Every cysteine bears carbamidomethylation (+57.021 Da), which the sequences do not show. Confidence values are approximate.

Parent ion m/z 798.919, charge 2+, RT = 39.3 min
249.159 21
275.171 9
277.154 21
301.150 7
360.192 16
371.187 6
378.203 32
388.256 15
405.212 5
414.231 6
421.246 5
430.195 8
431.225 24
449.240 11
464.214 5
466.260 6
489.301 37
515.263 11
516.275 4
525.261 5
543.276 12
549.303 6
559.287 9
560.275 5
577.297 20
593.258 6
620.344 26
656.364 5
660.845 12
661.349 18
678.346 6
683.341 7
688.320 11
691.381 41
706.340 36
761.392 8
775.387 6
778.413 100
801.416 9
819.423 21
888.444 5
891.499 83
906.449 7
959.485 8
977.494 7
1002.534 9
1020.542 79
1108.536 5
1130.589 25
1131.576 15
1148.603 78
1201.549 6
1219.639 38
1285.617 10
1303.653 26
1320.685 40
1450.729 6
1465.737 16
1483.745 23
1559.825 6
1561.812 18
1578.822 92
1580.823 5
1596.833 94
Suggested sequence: LYTAQELSAMTLQK [0.99]
Modified residues: none | Elemental formula: C70H117N17O23S | Calculated mass: 1595.8229 Da | Share of listed intensity explained: 83% | Bond coverage: 13 of 13 | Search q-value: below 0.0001 | Source protein: Chaperone protein DnaK (dnaK, A5FGL1) | Location: 107-120 | Measured neutral mass: 1595.823 Da | Order not fixed by the main ion series: none
Fragment annotation: y7+ (778.413), precursor+ (1596.833), y8+ (891.499), y9+ (1020.542), y10+ (1148.603), y6+ (691.381), y12+ (1320.685), y11+ (1219.639), y4+ (489.301), b6+ (706.340), b3+ (378.203), y5+ (620.344), y12-NH3+ (1303.653), y10-H2O+ (1130.589), b4-H2O+ (431.225), y13+ (1483.745), b7+ (819.423), a2+ (249.159), b2+ (277.154), b5+ (577.297), y12++ isotope (661.349), b3-H2O+ (360.192), y13-H2O+ (1465.737), y10-NH3+ (1131.576), y3+ (388.256), y12++ (660.845), b4+ (449.240), y9-H2O+ (1002.534), b5-H2O+ (559.287), b7-H2O+ (801.416), y2+ (275.171), b9-H2O+ (959.485), TAQE internal (430.195), y7-NH3+ (761.392), b8+ (906.449), TAQ internal (301.150), b9+ (977.494), a6+ (678.346), a5+ (549.303), b13+ (1450.729), YTAQ internal (464.214), b5-NH3+ (560.275), a4+ (421.246), b10+ (1108.536), b8-H2O+ (888.444)

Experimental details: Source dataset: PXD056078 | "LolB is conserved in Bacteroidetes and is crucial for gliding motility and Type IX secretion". The origin of the sample is Flavobacterium johnsoniae. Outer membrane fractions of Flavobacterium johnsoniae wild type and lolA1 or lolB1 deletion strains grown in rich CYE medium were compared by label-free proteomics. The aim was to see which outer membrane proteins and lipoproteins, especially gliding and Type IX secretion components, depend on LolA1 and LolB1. Digestion protease: trypsin. Mass spectrometer: timsTOF Pro.